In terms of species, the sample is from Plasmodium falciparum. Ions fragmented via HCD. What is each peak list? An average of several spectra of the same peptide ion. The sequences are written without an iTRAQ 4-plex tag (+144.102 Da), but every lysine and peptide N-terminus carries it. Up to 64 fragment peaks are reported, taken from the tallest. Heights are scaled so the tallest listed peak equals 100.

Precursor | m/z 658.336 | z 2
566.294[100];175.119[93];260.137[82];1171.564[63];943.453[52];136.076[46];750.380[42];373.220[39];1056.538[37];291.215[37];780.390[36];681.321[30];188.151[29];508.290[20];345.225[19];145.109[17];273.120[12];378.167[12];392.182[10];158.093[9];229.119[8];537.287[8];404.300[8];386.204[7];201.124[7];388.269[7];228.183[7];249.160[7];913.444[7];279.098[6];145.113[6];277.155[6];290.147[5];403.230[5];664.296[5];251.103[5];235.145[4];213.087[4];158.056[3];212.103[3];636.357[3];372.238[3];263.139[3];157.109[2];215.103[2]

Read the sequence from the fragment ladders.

Converting the precursor at m/z 658.336 (2+) to neutral mass gives 1314.657 Da.

y fragments, read from the C-terminus, starting with one water and one proton (19.018):
y1 175.119: +156.101 = R
y2 290.147: +115.028 = D
y3 403.230: +113.083 = L/I
y4 566.294: +163.064 = Y
y5 681.321: +115.027 = D
y6 780.390: +99.069 = V
y7 943.453: +163.063 = Y
y8 1056.538: +113.085 = L/I
Intact peptide (MH+) less the final y ion: 259.13 = D with the terminal +144.10

The b-ion series, read from the N-terminus, with a start of 1.007 (one proton):
b1 260.137: +259.130 = D with the terminal +144.10
b2 373.220: +113.083 = L/I
b ion 750.380: +377.160 = a stretch of undetermined residues
b ion 913.444: +163.064 = Y
Difference between MH+ less water and the last b ion: 384.21 = a stretch of undetermined residues

We match the spectrum to DIYVDYLDR, calculated mass 1314.658 Da. These steps cannot tell L from I.

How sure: 99%
Fragment ions: Y immonium = 136.076; intact tag = 145.109; y1-18 = 157.109; y1-17 = 158.093; y1 = 175.119; internal LD-28 = 201.124; internal VD = 215.103; internal LD = 229.119; internal YV-28 = 235.145; internal IY-28 = 249.160; internal DY-28 = 251.103; b1 = 260.137; internal YV = 263.139; y2-17 = 273.120; internal IY = 277.155; internal DY = 279.098; y2 = 290.147; a2 = 345.225; b2 = 373.220; internal YVD = 378.167; y3-17 = 386.204; internal DYL = 392.182; y3 = 403.230; a3 = 508.290; y4 = 566.294; y5-17 = 664.296; y5 = 681.321; b5 = 750.380; y6 = 780.390; b6 = 913.444; y7 = 943.453; y8 = 1056.538